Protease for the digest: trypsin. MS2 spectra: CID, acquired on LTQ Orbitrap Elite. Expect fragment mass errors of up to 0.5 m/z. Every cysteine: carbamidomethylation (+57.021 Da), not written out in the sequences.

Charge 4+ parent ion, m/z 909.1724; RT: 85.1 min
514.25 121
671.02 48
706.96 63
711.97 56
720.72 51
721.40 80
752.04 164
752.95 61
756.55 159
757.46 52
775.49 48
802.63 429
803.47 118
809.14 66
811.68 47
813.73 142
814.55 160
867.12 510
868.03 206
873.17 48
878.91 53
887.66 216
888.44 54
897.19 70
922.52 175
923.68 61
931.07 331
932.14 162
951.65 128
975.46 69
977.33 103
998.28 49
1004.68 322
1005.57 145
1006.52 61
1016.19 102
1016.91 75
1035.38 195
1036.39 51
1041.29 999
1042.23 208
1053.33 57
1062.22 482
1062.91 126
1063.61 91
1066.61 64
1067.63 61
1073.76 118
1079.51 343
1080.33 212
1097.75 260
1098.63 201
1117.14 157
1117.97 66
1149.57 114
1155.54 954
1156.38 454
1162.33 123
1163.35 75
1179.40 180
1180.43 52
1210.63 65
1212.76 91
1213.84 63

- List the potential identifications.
  VADLDPSFHDLTEADFQETFNVGSFASGKETMK
Estimated confidence: firm, 99%

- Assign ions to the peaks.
    514.25 b5
  752.04 y14²⁺
  756.55 b14²⁺
  802.63 y15²⁺
  867.12 y16²⁺
  887.66 b16²⁺
  931.07 y17²⁺
  951.65 b17²⁺
  1004.68 y18²⁺
  1016.19 b18²⁺
  1041.29 y28³⁺
  1062.22 y19²⁺
  1066.61 b19²⁺
  1079.51 y29³⁺ or b10-H2O
  1097.75 y20²⁺
  1117.14 y30³⁺
  1155.54 y31³⁺
  1162.33 y21²⁺
  1210.63 b11
  1212.76 y22²⁺